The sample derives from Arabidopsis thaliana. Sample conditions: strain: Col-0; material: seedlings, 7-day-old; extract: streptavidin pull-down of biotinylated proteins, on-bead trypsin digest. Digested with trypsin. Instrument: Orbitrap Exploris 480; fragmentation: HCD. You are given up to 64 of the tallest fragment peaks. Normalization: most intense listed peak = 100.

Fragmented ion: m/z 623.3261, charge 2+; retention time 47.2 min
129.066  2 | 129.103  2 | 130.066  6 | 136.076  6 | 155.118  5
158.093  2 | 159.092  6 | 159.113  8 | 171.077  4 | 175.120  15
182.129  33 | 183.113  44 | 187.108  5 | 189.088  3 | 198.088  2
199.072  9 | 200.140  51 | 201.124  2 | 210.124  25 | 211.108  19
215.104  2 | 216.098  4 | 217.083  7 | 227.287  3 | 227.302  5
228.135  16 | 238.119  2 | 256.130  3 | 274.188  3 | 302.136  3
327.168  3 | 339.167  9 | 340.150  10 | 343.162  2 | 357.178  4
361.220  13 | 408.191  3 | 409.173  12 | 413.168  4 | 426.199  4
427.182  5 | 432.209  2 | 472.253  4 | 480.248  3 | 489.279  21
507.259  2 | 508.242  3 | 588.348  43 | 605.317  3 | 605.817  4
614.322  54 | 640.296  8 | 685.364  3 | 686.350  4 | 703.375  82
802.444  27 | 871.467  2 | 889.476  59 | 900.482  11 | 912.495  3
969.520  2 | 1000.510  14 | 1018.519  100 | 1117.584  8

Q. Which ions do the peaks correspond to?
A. 175.120 (y1+), 274.188 (y2+), 361.220 (y3+), 489.279 (y4+), 588.348 (y5+), 703.375 (y6+), 802.444 (y7+), 889.476 (y8+), 1018.519 (y9+), 1117.584 (y10+), 228.135 (b2+), 357.178 (b3+), 158.093 (y1-NH3+), 472.253 (y4-NH3+), 685.364 (y6-H2O+), 686.350 (y6-NH3+), 871.467 (y8-H2O+), 1000.510 (y9-H2O+), 210.124 (b2-H2O+), 211.108 (b2-NH3+), 339.167 (b3-H2O+), 340.150 (b3-NH3+), 426.199 (b4-H2O+), 427.182 (b4-NH3+), 640.296 (b6-H2O+), 200.140 (a2+), 614.322 (precursor-H2O++), 159.113 (SV-CO internal), 187.108 (SV internal), 189.088 (ES-CO internal), 198.088 (QS-H2O internal), 199.072 (ES-H2O internal), 215.104 (VD internal), 216.098 (QS internal), 217.083 (ES internal), 302.136 (SVD internal), 343.162 (DVQ internal)

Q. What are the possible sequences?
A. QVESVDVQSVR - 0.99

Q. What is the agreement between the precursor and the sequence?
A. The theoretical m/z is 623.3253, which gives an error of +1.3 ppm.

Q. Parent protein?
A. Neurofilament protein-like protein (At3g05900, F4J9K9), residues 212 to 222; the same sequence is also encoded elsewhere (other genes: 2).

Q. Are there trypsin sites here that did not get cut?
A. No site was missed.

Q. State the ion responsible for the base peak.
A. That's y9+ at m/z 1018.519, in other words the last 9 residues (ESVDVQSVR), charge 1+.